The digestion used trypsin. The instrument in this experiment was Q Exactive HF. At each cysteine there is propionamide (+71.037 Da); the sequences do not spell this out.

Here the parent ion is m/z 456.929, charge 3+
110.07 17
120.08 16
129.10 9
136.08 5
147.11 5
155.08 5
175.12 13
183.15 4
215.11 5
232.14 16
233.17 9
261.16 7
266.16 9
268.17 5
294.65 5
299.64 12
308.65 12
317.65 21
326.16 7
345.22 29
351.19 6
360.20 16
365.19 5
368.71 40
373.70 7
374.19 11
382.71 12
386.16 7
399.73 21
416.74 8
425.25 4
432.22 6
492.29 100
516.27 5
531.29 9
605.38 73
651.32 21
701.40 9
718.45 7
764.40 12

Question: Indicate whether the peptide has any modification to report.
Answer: No modifications to list.

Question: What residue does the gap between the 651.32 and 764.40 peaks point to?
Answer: The distance between the peaks is 113.08, which fits the residue mass of leucine or isoleucine (L/I), 113.08.

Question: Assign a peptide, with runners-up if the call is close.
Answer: HKPSSNILFLGR
ID confidence: secure, 99%

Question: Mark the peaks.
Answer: 175.12 y1, 232.14 y2, 345.22 y3, 492.29 y4, 605.38 y5, 718.45 y6, 266.16 b2, 651.32 b6, 326.16 b6^2+, 764.40 b7, 382.71 b7^2+, 215.11 y2-NH3, 317.65 b6-NH3^2+, 373.70 b7-H2O^2+, 374.19 b7-NH3^2+, 233.17 internal LF-CO, 261.16 internal LF, 386.16 internal PSSN, 110.07 immonium H, 120.08 immonium F

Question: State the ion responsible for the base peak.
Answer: m/z 492.29, ion y4, the last 4 residues (FLGR), charge 1+.

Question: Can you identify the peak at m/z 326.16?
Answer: Peak at m/z 326.16, assigned b6^2+: the first 6 residues (HKPSSN), charge 2+.

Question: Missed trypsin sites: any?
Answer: No missed cleavages.